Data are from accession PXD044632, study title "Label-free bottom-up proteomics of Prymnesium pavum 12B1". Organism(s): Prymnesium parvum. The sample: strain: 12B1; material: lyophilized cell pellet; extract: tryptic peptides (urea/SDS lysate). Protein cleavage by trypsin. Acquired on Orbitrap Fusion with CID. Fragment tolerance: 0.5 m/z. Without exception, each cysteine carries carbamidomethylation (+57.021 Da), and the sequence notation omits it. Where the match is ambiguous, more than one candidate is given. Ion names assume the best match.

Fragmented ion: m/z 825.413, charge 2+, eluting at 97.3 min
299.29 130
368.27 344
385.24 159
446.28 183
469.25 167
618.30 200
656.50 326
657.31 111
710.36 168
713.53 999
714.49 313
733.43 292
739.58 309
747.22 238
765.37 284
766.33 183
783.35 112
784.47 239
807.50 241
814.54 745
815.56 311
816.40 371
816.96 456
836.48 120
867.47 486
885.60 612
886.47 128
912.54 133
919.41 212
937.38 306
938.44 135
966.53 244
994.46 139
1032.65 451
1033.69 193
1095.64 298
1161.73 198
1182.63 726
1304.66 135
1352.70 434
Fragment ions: y4+ 446.28, b5+ 618.30, y6+ 656.50, y6+ iso1 657.31, y13++ 710.36, y7+ 713.53, y7+ iso1 714.49, b6-H2O+ 747.22, b6+ 765.37, b6+ iso1 766.33, y8+ 814.54, y8+ iso1 815.56, precursor-H2O++ 816.40, b7+ 836.48, y9+ 885.60, y9+ iso1 886.47, b8-H2O+ 919.41, b8+ 937.38, b8+ iso1 938.44, b9+ 994.46, y10+ 1032.65, y10+ iso1 1033.69, y11+ 1161.73
Putative peptide: TEEEEFATGPLSVLK [very strong, 99%]
Formula: C73H116N16O27
Explained intensity: 59%
Backbone bonds with an ion: 8 of 14
Taxon: Prymnesium parvum
Order taken from the database: T1-E2, P10-L11, S12-K15